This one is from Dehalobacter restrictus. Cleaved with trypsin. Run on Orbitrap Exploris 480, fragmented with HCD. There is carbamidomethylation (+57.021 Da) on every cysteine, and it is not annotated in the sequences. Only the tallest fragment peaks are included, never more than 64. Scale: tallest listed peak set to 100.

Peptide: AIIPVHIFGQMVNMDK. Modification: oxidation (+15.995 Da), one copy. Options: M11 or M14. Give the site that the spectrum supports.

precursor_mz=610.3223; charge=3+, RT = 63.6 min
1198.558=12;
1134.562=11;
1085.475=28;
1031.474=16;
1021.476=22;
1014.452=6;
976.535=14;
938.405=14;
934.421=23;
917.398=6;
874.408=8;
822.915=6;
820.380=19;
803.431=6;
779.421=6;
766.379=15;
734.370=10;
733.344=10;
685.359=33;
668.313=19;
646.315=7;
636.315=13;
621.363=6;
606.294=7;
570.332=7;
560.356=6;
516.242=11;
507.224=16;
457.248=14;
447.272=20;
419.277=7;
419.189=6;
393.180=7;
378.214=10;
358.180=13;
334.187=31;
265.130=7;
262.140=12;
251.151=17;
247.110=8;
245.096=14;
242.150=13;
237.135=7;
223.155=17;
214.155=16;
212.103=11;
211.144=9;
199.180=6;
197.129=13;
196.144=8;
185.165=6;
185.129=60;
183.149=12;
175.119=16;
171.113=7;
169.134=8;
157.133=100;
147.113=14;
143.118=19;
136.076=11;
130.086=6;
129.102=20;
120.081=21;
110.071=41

M11 accounts for y3 at 393.180, y4 at 507.224 and y5 at 606.294, which M14 cannot do. The answer is M11, corresponding to AIIPVHIFGQM[Oxidation]VNMDK.

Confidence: 0.99
Labelled peaks:
110.071,Imm-H
120.081,Imm-F
129.102,y1-H2O
130.086,y1-NH3
147.113,y1
157.133,a2
185.129,b2
262.140,y2
334.187,int PVH
393.180,y3
447.272,int IPVH
507.224,y4
606.294,y5
636.315,y11-CH4SO++
668.313,y11++
734.370,y13-CH4SO++
766.379,y13++
822.915,y14++
874.408,y8-CH4SO
938.405,y8
1021.476,y9-CH4SO
1085.475,y9
1134.562,y10-CH4SO
1198.558,y10